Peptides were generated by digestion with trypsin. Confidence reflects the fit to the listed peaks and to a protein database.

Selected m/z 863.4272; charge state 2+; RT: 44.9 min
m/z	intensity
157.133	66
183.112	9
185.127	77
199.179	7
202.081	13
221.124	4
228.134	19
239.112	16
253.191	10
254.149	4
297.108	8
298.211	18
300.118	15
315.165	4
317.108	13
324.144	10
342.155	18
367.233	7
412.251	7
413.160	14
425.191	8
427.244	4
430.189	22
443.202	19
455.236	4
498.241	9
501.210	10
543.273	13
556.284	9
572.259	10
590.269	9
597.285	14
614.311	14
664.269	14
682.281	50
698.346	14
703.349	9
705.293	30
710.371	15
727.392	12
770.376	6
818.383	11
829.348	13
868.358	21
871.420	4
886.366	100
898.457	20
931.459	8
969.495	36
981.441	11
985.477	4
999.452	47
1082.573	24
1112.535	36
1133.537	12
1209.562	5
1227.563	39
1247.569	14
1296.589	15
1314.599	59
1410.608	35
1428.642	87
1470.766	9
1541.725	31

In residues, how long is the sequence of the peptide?
15 amino acid residues.

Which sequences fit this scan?
ALLNSDLIGFHTFDY
Confidence: 99%
Competing matches: none

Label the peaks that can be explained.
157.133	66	a2
183.112	9	?
185.127	77	b2
199.179	7	?
202.081	13	int(NS)
221.124	4	?
228.134	19	int(LN)
239.112	16	int(HT)
253.191	10	?
254.149	4	?
297.108	8	y2
298.211	18	b3
300.118	15	?
315.165	4	int(LNS)
317.108	13	int(NSD)
324.144	10	?
342.155	18	int(GFH)
367.233	7	?
412.251	7	b4
413.160	14	?
425.191	8	?
427.244	4	?
430.189	22	int(LNSD)
443.202	19	int(GFHT)
455.236	4	int(IGFH)
498.241	9	?
501.210	10	int(HTFD)
543.273	13	?
556.284	9	?
572.259	10	?
590.269	9	?
597.285	14	b6-NH3
614.311	14	b6
664.269	14	y5-H2O
682.281	50	y5
698.346	14	?
703.349	9	?
705.293	30	?
710.371	15	b7-NH3
727.392	12	b7
770.376	6	?
818.383	11	?
829.348	13	y6
868.358	21	y7-H2O
871.420	4	?
886.366	100	y7
898.457	20	?
931.459	8	?
969.495	36	?
981.441	11	y8-H2O
985.477	4	?
999.452	47	y8
1082.573	24	?
1112.535	36	y9
1133.537	12	?
1209.562	5	y10-H2O
1227.563	39	y10
1247.569	14	?
1296.589	15	y11-H2O
1314.599	59	y11
1410.608	35	y12-H2O
1428.642	87	y12
1470.766	9	?
1541.725	31	y13